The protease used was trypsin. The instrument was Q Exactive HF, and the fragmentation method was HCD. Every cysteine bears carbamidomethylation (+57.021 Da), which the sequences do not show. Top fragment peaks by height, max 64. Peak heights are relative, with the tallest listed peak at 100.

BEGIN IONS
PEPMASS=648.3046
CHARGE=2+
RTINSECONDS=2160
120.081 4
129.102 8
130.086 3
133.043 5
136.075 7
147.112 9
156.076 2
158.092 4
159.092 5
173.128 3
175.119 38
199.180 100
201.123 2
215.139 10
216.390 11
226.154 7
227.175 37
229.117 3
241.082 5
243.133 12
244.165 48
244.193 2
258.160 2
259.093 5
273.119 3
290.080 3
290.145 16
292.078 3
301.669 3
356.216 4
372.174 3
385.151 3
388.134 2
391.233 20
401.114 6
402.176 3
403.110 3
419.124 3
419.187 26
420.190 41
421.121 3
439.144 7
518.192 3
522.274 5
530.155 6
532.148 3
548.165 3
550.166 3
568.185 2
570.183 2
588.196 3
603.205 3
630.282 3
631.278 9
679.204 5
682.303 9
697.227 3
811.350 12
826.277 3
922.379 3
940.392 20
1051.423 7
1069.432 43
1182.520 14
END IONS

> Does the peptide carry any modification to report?
None to report.

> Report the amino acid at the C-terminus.
K, lysine.

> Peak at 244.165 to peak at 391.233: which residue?
The residue matching the gap of 147.068 is phenylalanine (F), residue mass 147.068.

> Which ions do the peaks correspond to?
{"147.112": "y1 +K", "244.165": "y2 +P", "391.233": "y3 +F", "522.274": "y4 +M", "682.303": "y5 +C", "811.350": "y6 +E", "940.392": "y7 +E", "1069.432": "y8 +E", "1182.520": "y9 +L", "227.175": "b2 +IL", "356.216": "b3 +E", "129.102": "y1-H2O", "130.086": "y1-NH3", "226.154": "y2-H2O", "922.379": "y7-H2O", "1051.423": "y8-H2O", "199.180": "a2", "215.139": "internal LE-CO", "241.082": "internal EE-H2O", "243.133": "internal LE", "259.093": "internal EE", "290.080": "internal EC", "292.078": "internal CM", "372.174": "internal LEE", "388.134": "internal EEE", "401.114": "internal EEC-H2O", "403.110": "internal ECM-H2O", "419.124": "internal EEC", "421.121": "internal ECM", "439.144": "internal CMF", "548.165": "internal EEEC", "550.166": "internal EECM", "568.185": "internal ECMF", "120.081": "immonium F", "133.043": "immonium C(cam)"}

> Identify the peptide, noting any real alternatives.
ILEEECMFPK (confident, 99%)

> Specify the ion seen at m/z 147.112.
Identity of m/z 147.112: y1 - the last residue (K), charge 1+.

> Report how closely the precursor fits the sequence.
We calculate m/z 648.3041, so the error is +0.7 ppm.